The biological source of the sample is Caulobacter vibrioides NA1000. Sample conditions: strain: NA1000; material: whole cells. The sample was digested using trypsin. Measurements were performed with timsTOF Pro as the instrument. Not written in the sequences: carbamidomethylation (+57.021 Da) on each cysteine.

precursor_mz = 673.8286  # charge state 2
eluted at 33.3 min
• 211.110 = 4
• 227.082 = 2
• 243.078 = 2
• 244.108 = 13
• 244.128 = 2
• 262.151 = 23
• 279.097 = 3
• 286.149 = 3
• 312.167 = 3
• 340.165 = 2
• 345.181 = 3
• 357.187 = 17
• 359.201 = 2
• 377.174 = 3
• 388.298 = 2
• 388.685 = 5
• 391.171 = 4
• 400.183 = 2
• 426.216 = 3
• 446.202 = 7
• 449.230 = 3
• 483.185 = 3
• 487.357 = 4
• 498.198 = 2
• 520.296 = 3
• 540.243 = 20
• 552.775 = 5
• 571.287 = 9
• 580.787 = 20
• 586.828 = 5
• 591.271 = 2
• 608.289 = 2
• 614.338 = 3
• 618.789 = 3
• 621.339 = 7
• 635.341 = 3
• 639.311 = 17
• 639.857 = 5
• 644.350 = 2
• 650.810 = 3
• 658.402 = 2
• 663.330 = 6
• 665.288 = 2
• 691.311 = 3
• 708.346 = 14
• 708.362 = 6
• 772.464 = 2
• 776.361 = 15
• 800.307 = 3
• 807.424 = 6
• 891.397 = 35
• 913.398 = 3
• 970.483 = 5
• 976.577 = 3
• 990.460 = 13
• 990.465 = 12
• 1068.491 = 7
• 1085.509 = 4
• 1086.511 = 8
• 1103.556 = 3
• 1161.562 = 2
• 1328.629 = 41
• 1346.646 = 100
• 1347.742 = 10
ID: WGLVDHVYDSR
ID confidence: high
Modifications: none
Monoisotopic mass: 1345.6415 Da
Matched intensity: 64%
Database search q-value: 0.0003
From protein: ATP-dependent Clp protease proteolytic subunit (clpP, B8GX16)
Taxon: Caulobacter vibrioides
Residues the ladder does not order: S10-R11
Marked peaks:
m/z 244.108: b2
m/z 262.151: y2
m/z 279.097: int. YD
m/z 357.187: b3
m/z 377.174: y3
m/z 388.685: y6++
m/z 446.202: y7++
m/z 540.243: y4
m/z 571.287: b5
m/z 580.787: y10++
m/z 639.311: y5
m/z 708.346: b6
m/z 776.361: y6
m/z 807.424: b7
m/z 891.397: y7
m/z 970.483: b8
m/z 990.465: y8
m/z 1085.509: b9
m/z 1086.511: y9-NH3
m/z 1103.556: y9
m/z 1346.646: p